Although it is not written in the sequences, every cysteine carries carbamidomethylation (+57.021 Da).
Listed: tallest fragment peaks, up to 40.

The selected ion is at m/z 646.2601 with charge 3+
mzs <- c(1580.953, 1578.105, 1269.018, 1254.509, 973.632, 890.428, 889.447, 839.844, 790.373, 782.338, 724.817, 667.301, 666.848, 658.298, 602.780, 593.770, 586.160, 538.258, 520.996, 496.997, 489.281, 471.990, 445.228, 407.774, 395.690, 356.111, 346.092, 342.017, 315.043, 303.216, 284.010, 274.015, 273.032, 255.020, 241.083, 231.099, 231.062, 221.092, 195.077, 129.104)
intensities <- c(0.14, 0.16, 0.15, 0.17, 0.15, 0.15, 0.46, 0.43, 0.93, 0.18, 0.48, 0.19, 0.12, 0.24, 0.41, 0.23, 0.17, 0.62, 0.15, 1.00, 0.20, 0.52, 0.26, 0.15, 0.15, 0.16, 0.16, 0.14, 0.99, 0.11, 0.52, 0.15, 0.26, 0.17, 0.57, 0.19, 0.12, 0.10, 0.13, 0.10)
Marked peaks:
y2 +KR: 303.216
y4 +GE: 489.281
y7 +GED: 790.373
y7^2: 395.690
y8 +V: 889.447
y8^2: 445.228
y10^2 +GE: 538.258
y11^2 +E: 602.780
y12^2 +E: 667.301
y13^2 +D: 724.817
y15^2 +DD: 839.844
y11-H2O^2: 593.770
y12-H2O^2: 658.298
b2-H2O: 241.083
b3-H2O: 356.111
a2: 231.099
int. DD: 231.062
int. DDD: 346.092
Suggested sequence: EEDDDEEGEVGEDGEKR, almost certain
Modified residues: none | Matched intensity: 51% | Bonds covered: 9 of 16 | Source protein: Kinesin-like protein KIF3A (KIF3A, Q9Y496) | Location: 389-405 | Neutral mass: 1935.758 Da

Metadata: Material from Homo sapiens was analysed. Ion dissociation was performed by HCD.